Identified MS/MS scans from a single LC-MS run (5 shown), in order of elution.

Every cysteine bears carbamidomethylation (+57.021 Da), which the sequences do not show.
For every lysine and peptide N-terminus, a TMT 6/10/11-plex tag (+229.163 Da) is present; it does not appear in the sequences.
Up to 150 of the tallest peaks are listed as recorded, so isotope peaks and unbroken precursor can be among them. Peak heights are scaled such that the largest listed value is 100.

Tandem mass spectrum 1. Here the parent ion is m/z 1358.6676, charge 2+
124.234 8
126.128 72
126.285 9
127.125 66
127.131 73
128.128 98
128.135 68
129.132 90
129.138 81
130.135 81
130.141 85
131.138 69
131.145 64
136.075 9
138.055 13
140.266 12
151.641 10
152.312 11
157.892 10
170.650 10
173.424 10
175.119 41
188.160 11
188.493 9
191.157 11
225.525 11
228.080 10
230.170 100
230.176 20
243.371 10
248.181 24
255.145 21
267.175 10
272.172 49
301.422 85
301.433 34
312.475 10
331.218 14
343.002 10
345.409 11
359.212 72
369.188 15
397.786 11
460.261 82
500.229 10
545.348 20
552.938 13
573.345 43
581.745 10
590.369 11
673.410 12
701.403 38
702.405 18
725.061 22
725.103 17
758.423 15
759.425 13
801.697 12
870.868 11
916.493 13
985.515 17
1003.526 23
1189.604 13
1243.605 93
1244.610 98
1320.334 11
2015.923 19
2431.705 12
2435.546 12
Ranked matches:
1. ETIQGTGSWGPEPPGPGTTYSNPR picked at isotope +1 - strong
Protein: Sentrin-specific protease 3 (Senp3, Q9EP97)
Residues: 3-26
Organism: Mus musculus
Observed mass: 2715.321 Da (M+1 peak)
Fragment assignments: reporter 126.128, reporter 127.125, reporter 127.131, reporter 128.128, reporter 128.135, reporter 129.132, reporter 129.138, reporter 130.135, reporter 130.141, reporter 131.138, reporter 131.145, immonium Y 136.075, y1 175.119, intact tag 230.170, y2-NH3 255.145, y2 272.172, a1 331.218, b1 359.212, y3-NH3 369.188, b2 460.261, a3 545.348, b3 573.345, a4 673.410, b4 701.403, b4 13C 702.405, b5 758.423, b5 13C 759.425, b7 916.493, b8-H2O 985.515, b8 1003.526, b9 1189.604, y12 1243.605, y12 13C 1244.610

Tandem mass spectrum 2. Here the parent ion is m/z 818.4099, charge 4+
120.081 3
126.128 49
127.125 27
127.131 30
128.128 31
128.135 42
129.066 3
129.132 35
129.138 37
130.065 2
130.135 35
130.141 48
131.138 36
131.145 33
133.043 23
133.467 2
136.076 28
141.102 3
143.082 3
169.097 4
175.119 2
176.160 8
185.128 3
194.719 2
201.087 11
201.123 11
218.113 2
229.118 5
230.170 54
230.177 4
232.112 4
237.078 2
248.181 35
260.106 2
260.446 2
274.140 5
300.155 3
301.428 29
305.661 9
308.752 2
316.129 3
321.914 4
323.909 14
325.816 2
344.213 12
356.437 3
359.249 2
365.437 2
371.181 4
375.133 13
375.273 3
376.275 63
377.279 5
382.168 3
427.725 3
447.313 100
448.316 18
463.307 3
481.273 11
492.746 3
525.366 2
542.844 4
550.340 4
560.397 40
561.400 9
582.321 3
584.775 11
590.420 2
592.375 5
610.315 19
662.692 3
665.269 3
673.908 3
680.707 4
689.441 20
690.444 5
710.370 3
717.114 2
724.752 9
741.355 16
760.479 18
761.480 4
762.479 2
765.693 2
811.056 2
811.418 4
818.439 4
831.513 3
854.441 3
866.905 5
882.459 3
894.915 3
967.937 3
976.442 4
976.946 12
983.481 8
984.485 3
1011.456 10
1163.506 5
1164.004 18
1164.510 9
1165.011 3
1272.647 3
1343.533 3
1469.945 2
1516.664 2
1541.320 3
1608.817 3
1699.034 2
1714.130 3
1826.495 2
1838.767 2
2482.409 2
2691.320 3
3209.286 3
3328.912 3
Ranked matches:
1. NHEMLEGNERYEGYCVDLAAEIAK picked at isotope +1 - very strong
Protein: Glutamate receptor 2 (Gria2, P23819)
Residues: 432-455
Organism: Mus musculus
Observed mass: 3269.610 Da (M+1 peak)
Fragment assignments: reporter 126.128, reporter 127.125, reporter 127.131, reporter 128.128, reporter 128.135, reporter 129.132, reporter 129.138, reporter 130.135, reporter 130.141, reporter 131.138, reporter 131.145, immonium C(cam) 133.043, immonium Y 136.076, internal AA 143.082, internal LA 185.128, internal AE 201.087, internal DL-CO 201.123, internal DL 229.118, intact tag 230.170, internal CV-CO 232.112, internal CV 260.106, internal LEG 300.155, b3++ 305.661, b1 344.213, y1-NH3 359.249, b4++ 371.181, internal CVD 375.133, y1 376.275, y1 13C 377.279, b5++ 427.725, y2 447.313, y2 13C 448.316, b2 481.273, y3 560.397, y3 13C 561.400, a3 582.321, b3 610.315, y4 689.441, y4 13C 690.444, b4 741.355, y5 760.479, y5 13C 761.480, y5 13C2 762.479, y6 831.513, b5 854.441, b13++ 894.915, b14-NH3++ 967.937, b14++ 976.442, b14++ 13C 976.946, b6 983.481, b6 13C 984.485, b17++ 1163.506, b17++ 13C 1164.004, b17++ 13C2 1164.510, b17++ 13C3 1165.011

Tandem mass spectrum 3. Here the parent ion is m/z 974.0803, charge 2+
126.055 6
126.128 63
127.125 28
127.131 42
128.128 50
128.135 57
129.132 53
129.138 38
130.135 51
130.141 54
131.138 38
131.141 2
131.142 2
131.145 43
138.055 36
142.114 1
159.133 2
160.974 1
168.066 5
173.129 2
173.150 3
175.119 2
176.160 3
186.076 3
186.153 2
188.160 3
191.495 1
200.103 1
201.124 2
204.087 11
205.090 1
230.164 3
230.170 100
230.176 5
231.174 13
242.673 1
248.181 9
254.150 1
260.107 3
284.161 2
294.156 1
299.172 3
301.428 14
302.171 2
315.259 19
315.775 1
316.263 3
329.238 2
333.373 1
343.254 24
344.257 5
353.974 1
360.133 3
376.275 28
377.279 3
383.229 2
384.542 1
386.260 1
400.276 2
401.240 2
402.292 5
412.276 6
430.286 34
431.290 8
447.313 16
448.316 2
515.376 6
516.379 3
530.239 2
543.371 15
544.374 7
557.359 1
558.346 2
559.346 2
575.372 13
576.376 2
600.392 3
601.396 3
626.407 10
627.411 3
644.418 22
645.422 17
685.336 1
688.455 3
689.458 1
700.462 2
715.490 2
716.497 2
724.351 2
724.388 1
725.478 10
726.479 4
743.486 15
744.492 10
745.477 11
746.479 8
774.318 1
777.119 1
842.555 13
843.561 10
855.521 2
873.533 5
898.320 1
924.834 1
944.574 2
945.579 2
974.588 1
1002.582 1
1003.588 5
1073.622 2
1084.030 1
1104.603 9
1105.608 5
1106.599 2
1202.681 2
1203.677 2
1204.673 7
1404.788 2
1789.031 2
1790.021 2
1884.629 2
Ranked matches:
1. ISITVVCAQGLQAK picked at isotope +1 - very strong
Protein: Protein unc-13 homolog A (Unc13a, Q4KUS2)
Residues: 687-700
Organism: Mus musculus
Observed mass: 1946.146 Da (M+1 peak)
Fragment assignments: reporter 126.128, reporter 127.125, reporter 127.131, reporter 128.128, reporter 128.135, reporter 129.132, reporter 129.138, reporter 130.135, reporter 130.141, reporter 131.138, reporter 131.141, reporter 131.142, reporter 131.145, internal SI-CO 173.129, internal AQ 200.103, internal SI 201.124, intact tag 230.170, intact tag 13C 231.174, internal VC 260.107, internal SIT-H2O 284.161, internal QGL 299.172, internal SIT 302.171, a1 315.259, a1 13C 316.263, b1 343.254, b1 13C 344.257, internal CAQ 360.133, y1 376.275, y1 13C 377.279, internal SITV 401.240, a2 402.292, b2-H2O 412.276, b2 430.286, b2 13C 431.290, y2 447.313, y2 13C 448.316, a3 515.376, a3 13C 516.379, b3 543.371, b3 13C 544.374, y3-H2O 557.359, y3-NH3 558.346, y3-NH3 13C 559.346, y3 575.372, y3 13C 576.376, b4-H2O 626.407, b4-H2O 13C 627.411, b4 644.418, b4 13C 645.422, y4 688.455, y4 13C 689.458, a5 715.490, a5 13C 716.497, b5-H2O 725.478, b5-H2O 13C 726.479, b5 743.486, b5 13C 744.492, y5 745.477, y5 13C 746.479, b6 842.555, b6 13C 843.561, y6 873.533, y7 944.574, y7 13C 945.579, a7 974.588, b7 1002.582, b7 13C 1003.588, b8 1073.622, y8 1104.603, y8 13C 1105.608, y9 1203.677, y9 13C 1204.673

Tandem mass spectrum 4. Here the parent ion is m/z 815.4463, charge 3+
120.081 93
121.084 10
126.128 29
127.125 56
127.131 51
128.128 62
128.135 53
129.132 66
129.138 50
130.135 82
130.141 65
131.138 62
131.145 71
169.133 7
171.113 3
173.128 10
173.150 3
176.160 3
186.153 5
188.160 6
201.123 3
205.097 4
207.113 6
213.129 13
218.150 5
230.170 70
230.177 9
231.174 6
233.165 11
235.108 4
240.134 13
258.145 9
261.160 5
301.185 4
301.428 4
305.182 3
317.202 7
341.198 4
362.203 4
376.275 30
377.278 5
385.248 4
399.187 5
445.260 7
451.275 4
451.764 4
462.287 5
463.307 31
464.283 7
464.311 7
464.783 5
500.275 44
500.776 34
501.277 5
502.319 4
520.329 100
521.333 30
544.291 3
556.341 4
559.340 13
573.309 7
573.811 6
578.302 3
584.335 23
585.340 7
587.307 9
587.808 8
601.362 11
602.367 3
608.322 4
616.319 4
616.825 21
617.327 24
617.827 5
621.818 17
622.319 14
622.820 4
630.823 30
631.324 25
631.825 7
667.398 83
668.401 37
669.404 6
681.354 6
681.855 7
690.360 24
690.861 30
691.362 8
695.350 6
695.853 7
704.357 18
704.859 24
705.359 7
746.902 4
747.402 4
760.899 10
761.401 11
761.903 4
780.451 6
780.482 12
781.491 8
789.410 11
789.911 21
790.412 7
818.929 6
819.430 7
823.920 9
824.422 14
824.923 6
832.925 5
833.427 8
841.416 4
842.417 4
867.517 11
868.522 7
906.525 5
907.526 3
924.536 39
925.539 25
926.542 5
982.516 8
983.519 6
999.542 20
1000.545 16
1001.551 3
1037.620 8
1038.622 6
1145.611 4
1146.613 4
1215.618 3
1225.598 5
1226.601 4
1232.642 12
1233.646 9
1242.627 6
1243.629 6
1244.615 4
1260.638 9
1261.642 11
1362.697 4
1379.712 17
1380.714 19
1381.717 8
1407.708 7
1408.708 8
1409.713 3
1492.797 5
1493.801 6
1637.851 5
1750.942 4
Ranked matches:
1. SQRPVSN[Deamidated]SSSFLGSLFGSK - strong
Protein: IQ motif and SEC7 domain-containing protein 2 (Iqsec2, Q5DU25)
Residues: 1184-1202
Organism: Mus musculus
Observed mass: 2443.317 Da
Fragment assignments: immonium F 120.081, immonium F 13C 121.084, reporter 126.128, reporter 127.125, reporter 127.131, reporter 128.128, reporter 128.135, reporter 129.132, reporter 129.138, reporter 130.135, reporter 130.141, reporter 131.138, reporter 131.145, internal LG 171.113, internal SL-CO 173.128, internal SL 201.123, internal FG 205.097, internal SF-CO 207.113, intact tag 230.170, intact tag 13C 231.174, internal FL-CO 233.165, internal SF 235.108, internal LGS-H2O 240.134, internal LGS 258.145, internal FL 261.160, b3++ 301.185, b1 317.202, b4-NH3++ 341.198, y1 376.275, y1 13C 377.278, internal PVSN[Deamidated] 399.187, b2 445.260, y2 463.307, y2 13C 464.311, b7++ 500.275, b7++ 13C 500.776, b7++ 13C2 501.277, y3-H2O 502.319, y3 520.329, y3 13C 521.333, b9-H2O++ 578.302, b3-NH3 584.335, b3-NH3 13C 585.340, b9++ 587.307, b9++ 13C 587.808, b3 601.362, b3 13C 602.367, b10-H2O++ 621.818, b10-H2O++ 13C 622.319, b10-H2O++ 13C2 622.820, b10++ 630.823, b10++ 13C 631.324, b10++ 13C2 631.825, y4 667.398, y4 13C 668.401, y4 13C2 669.404, b11-H2O++ 695.350, b11-H2O++ 13C 695.853, b11++ 704.357, b11++ 13C 704.859, b11++ 13C2 705.359, b12++ 760.899, b12++ 13C 761.401, b12++ 13C2 761.903, b5-NH3 780.451, y5 780.482, y5 13C 781.491, b13++ 789.410, b14-H2O++ 823.920, y14++ 824.422, y14++ 13C 824.923, b14++ 832.925, b14++ 13C 833.427, y6 867.517, y6 13C 868.522, y7-H2O 906.525, y7-H2O 13C 907.526, y7 924.536, y7 13C 925.539, y7 13C2 926.542, b7-NH3 982.516, b7-NH3 13C 983.519, b7 999.542, b7 13C 1000.545, b7 13C2 1001.551, y8 1037.620, y8 13C 1038.622, a10 1232.642, a10 13C 1233.646, b10-H2O 1242.627, b10-H2O 13C 1243.629, b10 1260.638, b10 13C 1261.642, a11 1379.712, a11 13C 1380.714, a11 13C2 1381.717, b11 1407.708, b11 13C 1408.708, b11 13C2 1409.713

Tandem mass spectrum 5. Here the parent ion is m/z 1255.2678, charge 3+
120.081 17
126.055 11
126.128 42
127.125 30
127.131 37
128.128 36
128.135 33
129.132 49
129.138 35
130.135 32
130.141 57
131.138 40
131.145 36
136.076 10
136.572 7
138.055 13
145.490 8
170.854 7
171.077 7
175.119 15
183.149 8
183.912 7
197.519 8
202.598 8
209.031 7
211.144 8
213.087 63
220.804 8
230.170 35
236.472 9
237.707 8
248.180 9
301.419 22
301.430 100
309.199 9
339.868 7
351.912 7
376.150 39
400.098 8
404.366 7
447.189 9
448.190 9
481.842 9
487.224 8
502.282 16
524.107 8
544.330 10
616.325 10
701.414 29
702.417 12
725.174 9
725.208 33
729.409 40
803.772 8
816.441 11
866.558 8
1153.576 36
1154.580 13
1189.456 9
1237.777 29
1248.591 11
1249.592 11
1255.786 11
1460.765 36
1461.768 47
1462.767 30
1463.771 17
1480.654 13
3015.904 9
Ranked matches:
1. SGQGGISTESDCAFEPDYAVPPLPVSEGMQHIR picked at isotope +3 - strong
Protein: Tetratricopeptide repeat, ankyrin repeat and coiled-coil containing 2 (Tanc2, A0A140LJD2)
Residues: 21-53
Organism: Mus musculus
Observed mass: 3762.782 Da (M+3 peak)
Fragment assignments: immonium F 120.081, reporter 126.128, reporter 127.125, reporter 127.131, reporter 128.128, reporter 128.135, reporter 129.132, reporter 129.138, reporter 130.135, reporter 130.141, reporter 131.138, reporter 131.145, immonium Y 136.076, y1 175.119, intact tag 230.170, internal PDY 376.150, internal PDYA 447.189, b3 502.282, b5 616.325, a6 701.414, a6 13C 702.417, b6 729.409, b7 816.441, y10 1153.576, y10 13C 1154.580, b11 1248.591, b11 13C 1249.592, y13 1460.765, y13 13C 1461.768, y13 13C2 1462.767, y13 13C3 1463.771

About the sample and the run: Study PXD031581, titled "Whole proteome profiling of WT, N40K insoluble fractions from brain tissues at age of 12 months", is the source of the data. The sample derives from Mus musculus. The protein sample was treated with trypsin for digestion. The mass spectrometer used was Q Exactive HF, with HCD as the fragmentation method.